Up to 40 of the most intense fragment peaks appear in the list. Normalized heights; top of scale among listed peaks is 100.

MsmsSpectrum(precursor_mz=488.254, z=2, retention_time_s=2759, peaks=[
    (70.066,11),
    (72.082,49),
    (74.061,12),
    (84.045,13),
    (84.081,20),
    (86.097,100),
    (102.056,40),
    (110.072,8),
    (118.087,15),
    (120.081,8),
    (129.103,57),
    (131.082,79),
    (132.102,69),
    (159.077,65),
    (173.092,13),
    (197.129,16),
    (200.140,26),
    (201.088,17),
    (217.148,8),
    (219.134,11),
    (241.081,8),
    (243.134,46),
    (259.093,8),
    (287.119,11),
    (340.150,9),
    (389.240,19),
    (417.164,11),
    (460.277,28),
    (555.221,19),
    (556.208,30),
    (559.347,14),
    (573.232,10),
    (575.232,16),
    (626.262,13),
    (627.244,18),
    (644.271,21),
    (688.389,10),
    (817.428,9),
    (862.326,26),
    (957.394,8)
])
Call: SAEEVAKEL
Confidence: 0.99
PTMs: none
Formula: C41H70N10O17
Backbone bonds with an ion: 6 of 8
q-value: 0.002
Fragment annotation: V immonium = 72.082 | E-H2O immonium = 84.045 | K-NH3 immonium = 84.081 | L/I immonium = 86.097 | E immonium = 102.056 | a2 = 131.082 | y1 = 132.102 | b2 = 159.077 | internal-AE-CO = 173.092 | internal-AK = 200.140 | internal-AE = 201.088 | internal-EE-H2O = 241.081 | y2-H2O = 243.134 | internal-EE = 259.093 | y3 = 389.240 | b4 = 417.164 | y4 = 460.277 | y5 = 559.347 | y6 = 688.389 | y7 = 817.428

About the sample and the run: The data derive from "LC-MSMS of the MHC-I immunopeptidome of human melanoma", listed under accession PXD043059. Organism(s): Homo sapiens. Sample details: extract: MHC class I immunoprecipitated peptides. The experiment did not involve protease digestion of the sample. The mass spectrometer was orbitrap.